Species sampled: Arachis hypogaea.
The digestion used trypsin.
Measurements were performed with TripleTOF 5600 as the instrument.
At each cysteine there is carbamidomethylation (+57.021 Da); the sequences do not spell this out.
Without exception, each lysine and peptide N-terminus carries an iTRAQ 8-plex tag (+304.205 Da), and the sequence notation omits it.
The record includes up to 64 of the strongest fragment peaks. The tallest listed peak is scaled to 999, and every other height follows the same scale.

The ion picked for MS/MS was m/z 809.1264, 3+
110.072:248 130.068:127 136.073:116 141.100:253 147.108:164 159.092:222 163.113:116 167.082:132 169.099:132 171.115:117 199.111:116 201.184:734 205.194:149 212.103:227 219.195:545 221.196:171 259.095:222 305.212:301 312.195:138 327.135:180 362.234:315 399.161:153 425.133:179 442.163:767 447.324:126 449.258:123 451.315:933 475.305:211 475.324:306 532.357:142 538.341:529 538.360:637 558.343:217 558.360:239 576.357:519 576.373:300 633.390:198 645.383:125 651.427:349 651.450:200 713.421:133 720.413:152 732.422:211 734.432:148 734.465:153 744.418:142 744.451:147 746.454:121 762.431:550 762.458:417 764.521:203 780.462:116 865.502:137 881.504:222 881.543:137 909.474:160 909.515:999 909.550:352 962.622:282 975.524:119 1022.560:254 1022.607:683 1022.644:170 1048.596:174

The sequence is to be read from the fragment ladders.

The precursor m/z of 809.1264 at charge 3+ translates to a neutral mass of 2424.357 Da.

y series, read from the C-terminus, beginning at water plus a proton (19.018):
y1 451.315: +432.297 = K(+304.21)
y2 538.341: +87.026 = S
y3 651.427: +113.086 = L/I
y4 764.521: +113.094 = L/I
y6 962.622: +198.101 = a mass that would fit P + T
From the final y ion to the whole peptide (MH+): 1462.74 = residues left unassigned

From a start of one proton (1.007), the b ions read from the N-terminal end:
b1 362.234: +361.227 = G with the terminal +304.21
b2 475.324: +113.090 = L/I
b3 576.373: +101.049 = T
b4 762.458: +186.085 = W
b5 909.515: +147.057 = F
b6 1022.607: +113.092 = L/I

Given the precursor mass, the b ion at 1022.607 and the y ion at 962.622 break bonds that are 441.14 apart: residues left unassigned

These steps get as far as GLTWFL<gap 441.14><gap 198.101>LLSK, leaving the gaps open. Any L could be I.

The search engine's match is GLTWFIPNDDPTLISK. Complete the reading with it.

The gap of 441.14 is PNDD, calculated 441.150.
The gap of 198.101 is PT, calculated 198.100.
Total: 2424.351 Da calculated, 2424.357 Da from the precursor.

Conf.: very strong
Explained peaks: 159.092 [imm(W)], 305.212 [cleaved tag], 312.195 [PTL internal], 362.234 [b1], 447.324 [a2], 451.315 [y1], 475.324 [b2], 538.341 [y2], 558.360 [b3-H2O], 576.373 [b3], 651.427 [y3], 762.458 [b4], 764.521 [y4], 909.515 [b5], 962.622 [y6], 1022.607 [b6]